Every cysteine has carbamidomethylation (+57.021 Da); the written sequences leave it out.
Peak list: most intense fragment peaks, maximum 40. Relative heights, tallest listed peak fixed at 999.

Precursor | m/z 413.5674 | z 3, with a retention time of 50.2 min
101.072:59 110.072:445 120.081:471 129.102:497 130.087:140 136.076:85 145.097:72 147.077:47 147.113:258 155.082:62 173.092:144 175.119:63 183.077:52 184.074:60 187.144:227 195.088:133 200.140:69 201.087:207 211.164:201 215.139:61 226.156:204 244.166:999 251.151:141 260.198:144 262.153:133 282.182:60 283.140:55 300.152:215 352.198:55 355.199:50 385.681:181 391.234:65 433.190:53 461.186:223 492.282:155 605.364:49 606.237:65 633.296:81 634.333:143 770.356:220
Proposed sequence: TIHGPQLTFPK (prob. 99%)
Chemical formula: C58H91N15O15
Mass error: -1.2 ppm
Matched intensity: 64%
Protein: Tensin-2 (TNS2, Q63HR2)
Residues: 390-400
Organism: Homo sapiens
Neutral mass: 1237.680 Da
Specificity: one end was not made by the enzyme
Peak annotations:
101.072 59 imm. Q
110.072 445 imm. H
120.081 471 imm. F
129.102 497 y1-H2O
130.087 140 y1-NH3
136.076 85 unassigned
145.097 72 unassigned
147.077 47 unassigned
147.113 258 y1
155.082 62 GP internal
173.092 144 unassigned
175.119 63 unassigned
183.077 52 unassigned
184.074 60 unassigned
187.144 227 a2
195.088 133 HG internal
200.140 69 unassigned
201.087 207 unassigned
211.164 201 unassigned
215.139 61 b2
226.156 204 y2-H2O
244.166 999 y2
251.151 141 IH internal
260.198 144 unassigned
262.153 133 unassigned
282.182 60 unassigned
283.140 55 GPQ internal
300.152 215 unassigned
352.198 55 b3
355.199 50 unassigned
385.681 181 unassigned
391.234 65 y3
433.190 53 unassigned
461.186 223 unassigned
492.282 155 y4
605.364 49 y5
606.237 65 unassigned
633.296 81 unassigned
634.333 143 b6
770.356 220 unassigned

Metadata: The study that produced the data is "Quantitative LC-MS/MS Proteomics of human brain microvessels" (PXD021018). The material is from Homo sapiens. The sample: material: brain microvessels; extract: tryptic peptides (FASP). The digestion used trypsin. Measured on Q Exactive HF (HCD).